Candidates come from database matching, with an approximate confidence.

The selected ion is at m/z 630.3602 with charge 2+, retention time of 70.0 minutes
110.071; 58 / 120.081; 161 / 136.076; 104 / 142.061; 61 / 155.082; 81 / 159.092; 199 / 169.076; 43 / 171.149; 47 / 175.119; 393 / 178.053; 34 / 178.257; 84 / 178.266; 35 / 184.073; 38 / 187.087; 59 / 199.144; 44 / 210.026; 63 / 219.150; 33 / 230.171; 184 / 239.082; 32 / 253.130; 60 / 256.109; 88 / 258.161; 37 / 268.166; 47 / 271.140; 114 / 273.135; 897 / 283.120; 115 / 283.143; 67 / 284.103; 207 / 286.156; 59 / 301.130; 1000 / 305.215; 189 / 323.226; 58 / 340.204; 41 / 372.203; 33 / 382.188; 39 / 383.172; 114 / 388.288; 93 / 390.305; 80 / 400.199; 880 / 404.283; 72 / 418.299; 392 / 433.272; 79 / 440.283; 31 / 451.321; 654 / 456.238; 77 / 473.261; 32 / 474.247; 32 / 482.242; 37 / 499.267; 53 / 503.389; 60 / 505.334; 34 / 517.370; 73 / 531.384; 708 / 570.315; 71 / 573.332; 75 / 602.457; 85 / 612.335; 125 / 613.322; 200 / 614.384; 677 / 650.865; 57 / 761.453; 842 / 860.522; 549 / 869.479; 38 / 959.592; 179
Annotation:
* 451.321 = y1+ +K(tmtpro)
* 614.384 = y2+ +Y
* 761.453 = y3+ +F
* 860.522 = y4+ +V
* 959.592 = y5+ +V
* 301.130 = b2+ +NW
* 400.199 = b3+ +V
* 499.267 = b4+ +V
* 283.120 = b2-H2O+
* 284.103 = b2-NH3+
* 382.188 = b3-H2O+
* 383.172 = b3-NH3+
* 482.242 = b4-NH3+
* 273.135 = a2+
* 372.203 = a3+
* 171.149 = internal VV-CO
* 199.144 = internal VV
* 258.161 = internal WV-CO
* 286.156 = internal WV
* 120.081 = imm. F
* 136.076 = imm. Y
* 159.092 = imm. W
* 305.215 = cleaved tag
Suggested sequence: NWVVFYK(tmtpro) (0.99)
PTMs: a TMTpro tag on K7
Elemental formula: C57[13C]7H91N11[15N]2O13
Monoisotopic mass: 1258.7035 Da
Backbone bonds with an ion: 5 of 6
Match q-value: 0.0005
Protein: von Willebrand factor A domain-containing protein 8 (Vwa8, Q8CC88)
Position in protein: 1237-1243
Measured neutral mass: 1258.706 Da

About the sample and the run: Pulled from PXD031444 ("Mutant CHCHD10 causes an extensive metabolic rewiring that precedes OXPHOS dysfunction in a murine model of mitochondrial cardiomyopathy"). Taxonomy: Mus musculus. Sample conditions: material: heart. The protein sample was treated with trypsin for digestion. Note that the data were acquired on Orbitrap Fusion Lumos with HCD fragmentation.